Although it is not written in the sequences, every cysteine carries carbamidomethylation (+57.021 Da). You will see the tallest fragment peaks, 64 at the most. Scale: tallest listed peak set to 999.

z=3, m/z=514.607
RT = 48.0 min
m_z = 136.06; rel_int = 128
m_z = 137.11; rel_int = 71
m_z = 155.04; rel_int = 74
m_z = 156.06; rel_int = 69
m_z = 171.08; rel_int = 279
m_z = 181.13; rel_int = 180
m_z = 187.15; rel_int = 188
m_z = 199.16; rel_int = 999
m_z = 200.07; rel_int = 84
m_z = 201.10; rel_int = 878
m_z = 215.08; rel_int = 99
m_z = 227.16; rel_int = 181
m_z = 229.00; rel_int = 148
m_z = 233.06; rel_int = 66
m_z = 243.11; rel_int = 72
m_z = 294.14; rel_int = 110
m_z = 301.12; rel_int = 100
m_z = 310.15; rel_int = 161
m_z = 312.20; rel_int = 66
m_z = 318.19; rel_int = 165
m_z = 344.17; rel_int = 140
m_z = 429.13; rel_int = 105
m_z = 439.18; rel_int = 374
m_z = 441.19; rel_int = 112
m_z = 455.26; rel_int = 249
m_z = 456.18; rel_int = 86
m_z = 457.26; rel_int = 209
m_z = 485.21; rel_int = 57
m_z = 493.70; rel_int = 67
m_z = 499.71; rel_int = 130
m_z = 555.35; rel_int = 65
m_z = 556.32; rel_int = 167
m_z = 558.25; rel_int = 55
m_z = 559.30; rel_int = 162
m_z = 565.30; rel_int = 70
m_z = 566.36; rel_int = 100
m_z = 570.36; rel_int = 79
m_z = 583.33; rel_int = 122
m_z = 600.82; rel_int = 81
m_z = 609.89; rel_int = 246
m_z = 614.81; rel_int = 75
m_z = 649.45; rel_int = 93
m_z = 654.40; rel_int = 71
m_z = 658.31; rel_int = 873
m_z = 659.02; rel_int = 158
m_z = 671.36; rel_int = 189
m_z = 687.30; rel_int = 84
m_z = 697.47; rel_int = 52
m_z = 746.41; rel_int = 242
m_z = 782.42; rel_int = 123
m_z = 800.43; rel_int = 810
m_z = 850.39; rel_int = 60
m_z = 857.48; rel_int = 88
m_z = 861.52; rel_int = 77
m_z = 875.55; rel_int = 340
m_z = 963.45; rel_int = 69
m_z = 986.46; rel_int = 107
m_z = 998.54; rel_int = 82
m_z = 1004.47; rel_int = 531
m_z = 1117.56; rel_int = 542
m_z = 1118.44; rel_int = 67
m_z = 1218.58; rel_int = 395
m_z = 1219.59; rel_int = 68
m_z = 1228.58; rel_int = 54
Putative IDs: {"IIPTLEEYQHYK(+8.01)": 0.99}
Calculated mass: 1540.8017 Da
Intensity explained: 54%
Bonds covered: 10 of 11
Protein match: Isoform 3 of Heterogeneous nuclear ribonucleoprotein K (HNRNPK, P61978-3)
Location: 104-115
Species: Homo sapiens
Order not fixed by the main ion series: none
Explained peaks: 199.16: a2; 658.31: y10^2+; 1117.56: y8; 1004.47: y7; 1218.58: y9; 439.18: y10^3+; 875.55: y6; 455.26: y3; 609.89: y9^2+; 746.41: y5; 227.16: b2; 318.19: y2; 559.30: y8^2+; 136.06: Y immonium; 583.33: y4; 986.46: y7-H2O; 566.36: y4-NH3; 301.12: y2-NH3; 649.45: b6-H2O or y10-H2O^2+; 456.18: y3 M+1; 600.82: y9-H2O^2+; 155.04: y1; 565.30: y4-H2O; 1219.59: y9 M+1; 1118.44: y8 M+1; 493.70: y7-H2O^2+

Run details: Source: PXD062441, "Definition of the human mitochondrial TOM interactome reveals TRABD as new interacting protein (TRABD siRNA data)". The analysed material came from Homo sapiens. Sample details: strain: HEK293 Flp-In T-REx; material: whole cell lysate; medium: SILAC DMEM high glucose with 10% dialyzed FBS; time: 72 h after siRNA transfection; silac mix: TRABD siRNA versus non-targeting siRNA. The peptides come from proteins digested with trypsin. The instrument in this experiment was Orbitrap Ascend; ions were fragmented by HCD. Fragment masses are of low resolution, good to about 0.5 m/z.